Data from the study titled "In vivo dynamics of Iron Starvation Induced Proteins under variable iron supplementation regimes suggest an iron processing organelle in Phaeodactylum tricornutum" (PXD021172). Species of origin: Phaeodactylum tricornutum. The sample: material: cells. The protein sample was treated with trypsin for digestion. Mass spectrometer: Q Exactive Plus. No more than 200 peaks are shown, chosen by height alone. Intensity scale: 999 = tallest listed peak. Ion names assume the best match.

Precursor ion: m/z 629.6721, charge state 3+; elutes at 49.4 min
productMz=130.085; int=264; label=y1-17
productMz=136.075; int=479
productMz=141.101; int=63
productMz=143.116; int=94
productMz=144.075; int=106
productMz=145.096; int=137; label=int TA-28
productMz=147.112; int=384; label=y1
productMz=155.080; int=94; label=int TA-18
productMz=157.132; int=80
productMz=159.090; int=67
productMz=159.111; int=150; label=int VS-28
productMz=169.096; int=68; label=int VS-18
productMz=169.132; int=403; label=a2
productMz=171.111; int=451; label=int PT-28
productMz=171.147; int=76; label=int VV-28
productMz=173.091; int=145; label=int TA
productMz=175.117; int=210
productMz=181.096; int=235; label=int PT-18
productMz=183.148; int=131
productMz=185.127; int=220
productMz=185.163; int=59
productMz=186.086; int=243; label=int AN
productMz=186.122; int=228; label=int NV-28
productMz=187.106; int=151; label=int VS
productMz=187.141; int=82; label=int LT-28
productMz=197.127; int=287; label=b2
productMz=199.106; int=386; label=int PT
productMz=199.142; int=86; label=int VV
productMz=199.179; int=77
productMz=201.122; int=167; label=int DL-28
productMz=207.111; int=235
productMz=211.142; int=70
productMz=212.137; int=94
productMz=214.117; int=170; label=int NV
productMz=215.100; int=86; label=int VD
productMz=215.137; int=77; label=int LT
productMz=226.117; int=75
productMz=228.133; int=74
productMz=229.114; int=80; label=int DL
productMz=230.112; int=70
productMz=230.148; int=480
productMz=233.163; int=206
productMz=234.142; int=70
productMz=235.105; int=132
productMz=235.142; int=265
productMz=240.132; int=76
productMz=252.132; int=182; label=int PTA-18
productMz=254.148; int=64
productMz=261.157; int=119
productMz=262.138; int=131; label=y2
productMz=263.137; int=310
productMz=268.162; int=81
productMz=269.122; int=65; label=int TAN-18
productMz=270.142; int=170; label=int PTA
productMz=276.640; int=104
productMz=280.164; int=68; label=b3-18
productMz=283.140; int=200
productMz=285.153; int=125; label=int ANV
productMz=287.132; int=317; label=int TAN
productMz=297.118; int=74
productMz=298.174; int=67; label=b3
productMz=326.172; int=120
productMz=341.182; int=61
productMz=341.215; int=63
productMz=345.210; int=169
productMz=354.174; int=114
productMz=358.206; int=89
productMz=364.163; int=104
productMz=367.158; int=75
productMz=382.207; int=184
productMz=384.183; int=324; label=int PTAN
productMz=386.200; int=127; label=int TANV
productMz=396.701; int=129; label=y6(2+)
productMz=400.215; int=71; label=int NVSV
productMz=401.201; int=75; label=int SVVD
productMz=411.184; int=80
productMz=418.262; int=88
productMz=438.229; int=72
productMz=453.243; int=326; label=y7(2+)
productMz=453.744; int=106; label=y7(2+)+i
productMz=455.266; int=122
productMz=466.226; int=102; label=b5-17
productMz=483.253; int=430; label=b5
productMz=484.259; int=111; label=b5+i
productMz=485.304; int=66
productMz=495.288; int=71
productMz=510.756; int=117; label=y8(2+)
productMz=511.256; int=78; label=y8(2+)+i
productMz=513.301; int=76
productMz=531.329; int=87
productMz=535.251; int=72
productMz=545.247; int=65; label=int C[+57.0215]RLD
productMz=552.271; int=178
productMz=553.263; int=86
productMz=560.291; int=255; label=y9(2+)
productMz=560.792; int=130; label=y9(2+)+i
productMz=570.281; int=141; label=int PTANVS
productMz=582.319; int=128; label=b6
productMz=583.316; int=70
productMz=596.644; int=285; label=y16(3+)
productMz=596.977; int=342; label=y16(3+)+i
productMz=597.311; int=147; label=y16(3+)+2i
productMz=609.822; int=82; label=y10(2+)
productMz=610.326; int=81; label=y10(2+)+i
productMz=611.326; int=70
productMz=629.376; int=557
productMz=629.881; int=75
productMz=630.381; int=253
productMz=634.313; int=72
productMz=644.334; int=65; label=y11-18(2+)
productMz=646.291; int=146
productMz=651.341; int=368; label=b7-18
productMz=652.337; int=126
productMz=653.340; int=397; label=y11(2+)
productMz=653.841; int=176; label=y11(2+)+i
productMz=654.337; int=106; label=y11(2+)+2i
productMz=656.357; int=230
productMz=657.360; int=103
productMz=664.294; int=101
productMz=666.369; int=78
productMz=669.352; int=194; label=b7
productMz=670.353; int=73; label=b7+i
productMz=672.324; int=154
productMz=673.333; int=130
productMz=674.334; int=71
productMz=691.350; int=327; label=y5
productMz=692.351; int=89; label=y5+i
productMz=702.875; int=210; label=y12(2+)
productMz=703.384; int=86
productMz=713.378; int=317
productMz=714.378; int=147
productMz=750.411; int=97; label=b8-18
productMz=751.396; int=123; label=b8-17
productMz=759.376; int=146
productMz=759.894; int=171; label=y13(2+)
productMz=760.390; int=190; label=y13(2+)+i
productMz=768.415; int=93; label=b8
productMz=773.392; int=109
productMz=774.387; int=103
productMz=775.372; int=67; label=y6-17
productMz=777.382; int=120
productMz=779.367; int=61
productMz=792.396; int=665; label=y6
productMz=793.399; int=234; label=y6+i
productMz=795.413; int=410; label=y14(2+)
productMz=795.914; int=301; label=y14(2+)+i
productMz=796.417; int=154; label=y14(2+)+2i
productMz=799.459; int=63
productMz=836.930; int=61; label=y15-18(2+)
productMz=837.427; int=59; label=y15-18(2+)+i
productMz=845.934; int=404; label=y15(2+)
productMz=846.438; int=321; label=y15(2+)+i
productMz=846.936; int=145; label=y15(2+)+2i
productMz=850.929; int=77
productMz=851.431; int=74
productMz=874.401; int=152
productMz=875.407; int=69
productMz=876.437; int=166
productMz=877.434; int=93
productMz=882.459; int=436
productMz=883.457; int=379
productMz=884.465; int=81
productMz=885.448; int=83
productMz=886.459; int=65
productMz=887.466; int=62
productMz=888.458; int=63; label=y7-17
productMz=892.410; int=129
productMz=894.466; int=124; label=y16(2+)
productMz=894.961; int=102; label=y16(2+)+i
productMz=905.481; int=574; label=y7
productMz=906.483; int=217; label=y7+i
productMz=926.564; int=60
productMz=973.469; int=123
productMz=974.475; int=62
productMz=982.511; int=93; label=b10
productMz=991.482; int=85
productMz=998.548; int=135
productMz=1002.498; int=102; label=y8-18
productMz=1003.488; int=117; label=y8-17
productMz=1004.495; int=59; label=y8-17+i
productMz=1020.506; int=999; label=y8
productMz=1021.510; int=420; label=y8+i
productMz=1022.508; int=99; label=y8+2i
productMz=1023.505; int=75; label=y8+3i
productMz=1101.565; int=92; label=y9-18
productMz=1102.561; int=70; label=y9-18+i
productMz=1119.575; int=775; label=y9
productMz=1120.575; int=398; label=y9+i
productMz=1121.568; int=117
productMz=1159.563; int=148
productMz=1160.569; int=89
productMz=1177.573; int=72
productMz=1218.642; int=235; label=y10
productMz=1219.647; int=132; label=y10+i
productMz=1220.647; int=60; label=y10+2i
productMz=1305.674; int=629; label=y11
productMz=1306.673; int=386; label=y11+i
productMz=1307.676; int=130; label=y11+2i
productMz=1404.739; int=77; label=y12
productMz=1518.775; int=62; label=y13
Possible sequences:
1. VPTANVSVVDLTC[+57.0215]RLDK (99%)
Mods: carbamidomethylation on C13 | Theoretical neutral mass: 1885.9931 Da | Explained intensity: 62% | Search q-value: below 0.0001 | Organism: Phaeodactylum tricornutum | Order not fixed by the main ion series: C13-L15